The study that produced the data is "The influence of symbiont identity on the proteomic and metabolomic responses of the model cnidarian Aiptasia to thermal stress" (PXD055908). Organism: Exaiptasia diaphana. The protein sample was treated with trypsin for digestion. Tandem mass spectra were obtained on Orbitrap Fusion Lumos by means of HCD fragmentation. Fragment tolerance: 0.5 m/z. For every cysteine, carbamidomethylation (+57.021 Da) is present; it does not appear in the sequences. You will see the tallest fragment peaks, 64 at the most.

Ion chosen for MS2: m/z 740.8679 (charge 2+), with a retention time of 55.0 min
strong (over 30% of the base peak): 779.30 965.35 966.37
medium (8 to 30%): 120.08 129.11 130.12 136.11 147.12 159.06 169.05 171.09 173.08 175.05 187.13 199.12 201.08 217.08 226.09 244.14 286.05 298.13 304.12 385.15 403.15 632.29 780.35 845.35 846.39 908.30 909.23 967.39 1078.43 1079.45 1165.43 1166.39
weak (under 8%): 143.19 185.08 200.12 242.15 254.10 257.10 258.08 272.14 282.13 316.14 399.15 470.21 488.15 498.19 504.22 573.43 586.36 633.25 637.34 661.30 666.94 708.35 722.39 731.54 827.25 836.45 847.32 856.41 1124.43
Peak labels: 175.05 (y1+ +R); 304.12 (y2+ +E); 504.22 (y4+ +TV); 632.29 (y6+ +GA); 779.30 (y7+ +F); 908.30 (y8+ +E); 965.35 (y9+ +G); 1165.43 (y11+ +SI); 187.13 (b2+ +VS); 316.14 (b3+ +E); 286.05 (y2-H2O+); 169.05 (b2-H2O+); 298.13 (b3-H2O+); 498.19 (b5-H2O+); 159.06 (a2+); 488.15 (a5+); 385.15 (b4-H2O+ or y3-H2O+); 403.15 (b4+ or y3+); 1078.43 (y10+ or b11+); 120.08 (immonium F); 633.25 (y6+ M+1); 780.35 (y7+ M+1); 909.23 (y8+ M+1); 966.37 (y9+ M+1); 1166.39 (y11+ M+1)
Best hit: VSESIGEFGATVER
Confidence: 99%
Theoretical neutral mass: 1479.7205 Da | Precursor error: +0.5 ppm | Intensity explained: 58% | Bonds covered: 9 of 13 | Residues the ladder does not order: V1-S2, S4-I5, G9-A10, T11-V12